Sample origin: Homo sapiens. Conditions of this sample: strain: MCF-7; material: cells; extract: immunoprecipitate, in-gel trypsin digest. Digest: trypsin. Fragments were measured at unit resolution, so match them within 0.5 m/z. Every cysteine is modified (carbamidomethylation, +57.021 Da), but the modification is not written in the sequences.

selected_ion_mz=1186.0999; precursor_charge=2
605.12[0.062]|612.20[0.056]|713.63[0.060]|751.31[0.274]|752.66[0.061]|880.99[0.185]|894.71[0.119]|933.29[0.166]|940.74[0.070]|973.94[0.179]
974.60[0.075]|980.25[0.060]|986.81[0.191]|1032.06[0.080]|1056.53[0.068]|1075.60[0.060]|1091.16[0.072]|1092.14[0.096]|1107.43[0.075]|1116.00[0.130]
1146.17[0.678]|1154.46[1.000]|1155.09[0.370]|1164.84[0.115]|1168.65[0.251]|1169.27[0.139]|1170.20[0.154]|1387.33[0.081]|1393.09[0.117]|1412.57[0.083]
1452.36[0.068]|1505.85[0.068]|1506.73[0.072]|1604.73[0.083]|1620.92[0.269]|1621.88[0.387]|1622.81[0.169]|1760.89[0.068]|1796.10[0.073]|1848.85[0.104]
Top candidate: (+26.02)-QGVDADINGLRQVLDNLTM(+15.99)EK [long shot, 35%]
Fragment annotation:
  751.31 y(6)
  973.94 y(17)++
  612.20 b(6)
  1505.85 b(14)
  1620.92 b(15)
  1506.73 b(14) 13C